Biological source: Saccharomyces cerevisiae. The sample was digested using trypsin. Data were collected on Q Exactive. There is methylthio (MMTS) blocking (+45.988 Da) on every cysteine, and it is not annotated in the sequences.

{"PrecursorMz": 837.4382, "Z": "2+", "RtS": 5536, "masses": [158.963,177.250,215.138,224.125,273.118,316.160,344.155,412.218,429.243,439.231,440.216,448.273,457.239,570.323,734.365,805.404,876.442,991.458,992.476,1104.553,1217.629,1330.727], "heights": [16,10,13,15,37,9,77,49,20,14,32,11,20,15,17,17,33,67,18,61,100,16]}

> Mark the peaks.
y12	1217.629
b4	344.155
y10	991.458
y11	1104.553
b3	273.118
y9	876.442
b5-17	440.216
b5	457.239
a5	429.243
y8	805.404
y7	734.365
y13	1330.727
b6	570.323
b5-18	439.231
y4	448.273
a4	316.160

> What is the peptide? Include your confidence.
TGNAILIDAAGNDTTVK
Confidence: 0.99

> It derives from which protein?
Origin recognition complex subunit 1 (ORC1, P54784), residues 654 to 670.

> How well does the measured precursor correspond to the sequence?
Theoretical m/z = 837.4389, thus error = -0.8 ppm.